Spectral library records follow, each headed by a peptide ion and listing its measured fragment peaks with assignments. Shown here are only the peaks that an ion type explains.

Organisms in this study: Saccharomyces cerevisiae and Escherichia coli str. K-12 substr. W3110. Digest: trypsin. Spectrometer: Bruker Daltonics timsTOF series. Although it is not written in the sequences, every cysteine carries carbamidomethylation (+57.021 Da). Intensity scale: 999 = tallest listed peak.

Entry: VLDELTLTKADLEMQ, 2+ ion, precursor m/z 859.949
358.159 383 internal LDE
471.245 249 internal LDEL
570.319 596 b5
653.345 728 b6-H2O
671.356 593 b6
766.428 477 b7-H2O
786.907 248 b14++
834.400 850 y7
851.432 638 prec-NH3++
867.483 502 b8-H2O
885.486 858 b8
935.443 999 y8
1048.532 394 y9
1149.584 870 y10
1245.620 671 y11-NH3
1262.653 214 y11
1441.777 810 b13
Match confidence: near certain